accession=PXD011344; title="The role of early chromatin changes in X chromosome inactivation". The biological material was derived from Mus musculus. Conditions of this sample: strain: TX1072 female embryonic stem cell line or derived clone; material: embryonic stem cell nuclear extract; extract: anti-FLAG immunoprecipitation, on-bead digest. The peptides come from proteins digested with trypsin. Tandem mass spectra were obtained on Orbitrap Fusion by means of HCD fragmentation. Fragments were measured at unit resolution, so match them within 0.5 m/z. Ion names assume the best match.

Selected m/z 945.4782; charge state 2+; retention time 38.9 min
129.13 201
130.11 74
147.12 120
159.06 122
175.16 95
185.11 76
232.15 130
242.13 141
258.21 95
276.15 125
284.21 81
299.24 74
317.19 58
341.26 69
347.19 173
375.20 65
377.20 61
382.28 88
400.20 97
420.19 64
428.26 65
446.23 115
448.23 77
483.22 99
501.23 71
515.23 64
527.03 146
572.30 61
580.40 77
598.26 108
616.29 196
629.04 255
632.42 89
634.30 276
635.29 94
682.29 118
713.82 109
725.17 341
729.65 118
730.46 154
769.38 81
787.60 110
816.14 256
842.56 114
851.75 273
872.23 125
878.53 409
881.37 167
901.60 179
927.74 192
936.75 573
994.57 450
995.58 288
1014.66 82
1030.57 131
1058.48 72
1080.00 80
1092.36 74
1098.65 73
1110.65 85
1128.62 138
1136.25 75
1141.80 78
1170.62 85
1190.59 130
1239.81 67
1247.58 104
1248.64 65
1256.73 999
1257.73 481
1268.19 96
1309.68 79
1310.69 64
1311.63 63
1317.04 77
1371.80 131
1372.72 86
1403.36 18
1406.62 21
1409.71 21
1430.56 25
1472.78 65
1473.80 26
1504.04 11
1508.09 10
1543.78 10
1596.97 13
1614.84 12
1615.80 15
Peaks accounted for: 147.12: y1, 276.15: y2, 347.19: y3, 729.65: y6, 901.60: y8, 1030.57: y9, 580.40: y10^2, 1256.73: y11, 629.04: y11^2, 1371.80: y12, 1472.78: y13, 787.60: y14^2, 816.14: y15^2, 851.75: y16^2, 317.19: b4, 634.30: b7, 1430.56: b14, 1543.78: b15, 1614.84: b16, 129.13: y1-H2O, 258.21: y2-H2O, 1141.80: y10-H2O, 1239.81: y11-NH3, 242.13: b3-H2O, 299.24: b4-H2O, 400.20: b5-H2O, 501.23: b6-H2O, 616.29: b7-H2O, 1596.97: b16-H2O, 232.15: a3, 936.75: precursor-H2O^2, 635.29: b7 isotope, 1257.73: y11 isotope, 1372.72: y12 isotope, 1473.80: y13 isotope
Proposed peptides:
  TSAGTTDPEEATRLLAEK | 99%
Mods: none | Monoisotopic mass: 1888.9378 Da | Error: +2.1 ppm | Share of listed intensity explained: 51% | Bond coverage: 14 of 17 | Protein: Ensconsin (Map7, O88735) | Neutral mass: 1888.942 Da | Order not fixed by the main ion series: T1-S2, A11-T12, R13-L14